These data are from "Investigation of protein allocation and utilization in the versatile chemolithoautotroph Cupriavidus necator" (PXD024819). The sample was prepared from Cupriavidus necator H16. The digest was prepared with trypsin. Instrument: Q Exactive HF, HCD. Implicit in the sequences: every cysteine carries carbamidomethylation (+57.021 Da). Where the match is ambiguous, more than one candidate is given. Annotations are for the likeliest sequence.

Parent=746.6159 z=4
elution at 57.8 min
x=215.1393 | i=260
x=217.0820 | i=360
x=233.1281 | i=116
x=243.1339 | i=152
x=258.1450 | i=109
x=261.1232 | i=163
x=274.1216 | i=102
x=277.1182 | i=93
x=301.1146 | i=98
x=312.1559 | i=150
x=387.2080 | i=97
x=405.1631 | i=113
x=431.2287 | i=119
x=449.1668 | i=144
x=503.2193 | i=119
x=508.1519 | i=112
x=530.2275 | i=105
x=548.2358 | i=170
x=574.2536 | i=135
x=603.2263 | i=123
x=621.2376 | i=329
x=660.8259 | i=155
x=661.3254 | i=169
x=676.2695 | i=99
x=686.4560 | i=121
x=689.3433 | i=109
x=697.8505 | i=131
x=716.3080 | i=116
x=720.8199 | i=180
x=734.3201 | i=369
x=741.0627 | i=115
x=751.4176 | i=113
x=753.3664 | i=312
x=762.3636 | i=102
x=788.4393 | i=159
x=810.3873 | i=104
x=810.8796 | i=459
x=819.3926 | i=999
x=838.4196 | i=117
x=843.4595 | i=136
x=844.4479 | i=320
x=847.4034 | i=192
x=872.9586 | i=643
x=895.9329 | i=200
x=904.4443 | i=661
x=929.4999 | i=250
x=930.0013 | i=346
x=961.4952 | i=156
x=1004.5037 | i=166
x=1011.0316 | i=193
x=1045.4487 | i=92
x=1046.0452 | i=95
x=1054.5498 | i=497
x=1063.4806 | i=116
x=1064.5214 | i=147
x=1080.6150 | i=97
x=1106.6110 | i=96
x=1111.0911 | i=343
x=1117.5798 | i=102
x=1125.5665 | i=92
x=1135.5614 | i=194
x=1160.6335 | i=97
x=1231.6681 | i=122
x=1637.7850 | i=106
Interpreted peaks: internal LE-CO (215.1393); b2 (217.0820); internal LE (243.1339); internal SLG (258.1450); internal CL (274.1216); y3-NH3 (301.1146); internal CLI (387.2080); internal MCL (405.1631); y5 (503.2193); b4 (508.1519); y6 (574.2536); b5-H2O (603.2263); b5 (621.2376); b6-H2O (716.3080); b6 (734.3201); y15-H2O^2 (810.3873); y15-NH3^2 (810.8796); y15^2 (819.3926); b7 (847.4034); y17-NH3^2 (895.9329); y17^2 (904.4443); y19^2 (1004.5037); b9 (1063.4806); y21^2 (1125.5665); y15 (1637.7850)
Peptide call: SEMCLILESLGIPVEVHHHEVAGQGQN (probable, 90%)
Modifications: only the fixed ones | Formula: C127H203N37O42S2 | Calculated mass: 2982.4328 Da | Precursor mass error: +0.6 ppm | Bonds covered: 11 of 26 | From protein: Glutamine synthetase (glnA1, Q0K990) | Taxon: Cupriavidus necator | Observed mass: 2982.434 Da | Specificity: one end was not made by the enzyme